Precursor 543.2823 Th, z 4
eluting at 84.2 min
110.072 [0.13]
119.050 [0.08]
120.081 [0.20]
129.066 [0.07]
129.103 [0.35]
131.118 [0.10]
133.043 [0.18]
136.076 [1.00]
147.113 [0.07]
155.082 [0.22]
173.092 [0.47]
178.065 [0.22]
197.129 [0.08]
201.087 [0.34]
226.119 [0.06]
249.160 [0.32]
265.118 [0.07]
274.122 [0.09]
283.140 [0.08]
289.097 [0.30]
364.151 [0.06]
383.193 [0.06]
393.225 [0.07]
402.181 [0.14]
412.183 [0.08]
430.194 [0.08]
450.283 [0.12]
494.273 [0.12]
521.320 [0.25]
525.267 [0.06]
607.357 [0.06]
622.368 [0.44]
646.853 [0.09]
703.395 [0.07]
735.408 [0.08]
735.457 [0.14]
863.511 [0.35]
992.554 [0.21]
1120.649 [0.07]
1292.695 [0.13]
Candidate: AEYLC(+57.02)QIGDKEGALTAFRK, 0.99
Mods: carbamidomethylation on C5
Chemical formula: C95H152N26O30S
Calculated mass: 2169.0888 Da
Error: +5.2 ppm
Share of listed intensity explained: 73%
Bonds covered: 12 of 18
Organism: Mus musculus
Order taken from the database: A1-E2, L4-Q6, G8-D9, G12-A13, F17-R18
Matched peaks:
m/z 147.11: y1 +K
m/z 450.28: y3 +FR
m/z 521.32: y4 +A
m/z 622.37: y5 +T
m/z 735.46: y6 +L
m/z 863.51: y8 +GA
m/z 992.55: y9 +E
m/z 1120.65: y10 +K
m/z 1292.70: y12 +GD
m/z 646.85: y12++
m/z 703.40: y13++ +I
m/z 201.09: b2 +AE
m/z 364.15: b3 +Y
m/z 129.10: y1-H2O
m/z 173.09: a2
m/z 129.07: int(GA)
m/z 274.12: int(LC(+57.02))
m/z 289.10: int(C(+57.02)Q)
m/z 402.18: int(LC(+57.02)Q)
m/z 430.19: int(GDKE)
m/z 120.08: F immonium
m/z 133.04: C(cam) immonium
m/z 136.08: Y immonium

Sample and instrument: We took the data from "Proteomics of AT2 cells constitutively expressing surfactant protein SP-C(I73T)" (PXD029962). The specimen is from Mus musculus. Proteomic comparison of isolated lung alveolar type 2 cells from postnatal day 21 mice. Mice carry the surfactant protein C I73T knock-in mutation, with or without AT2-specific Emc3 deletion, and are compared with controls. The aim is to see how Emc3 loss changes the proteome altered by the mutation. Experimental condition: strain: C57BL/6J; material: isolated lung alveolar type 2 cells; genotype: Sftpc I73T knock-in (I73T/CreERT). The digesting enzyme was trypsin. Instrument = Q Exactive HF; fragmentation = HCD.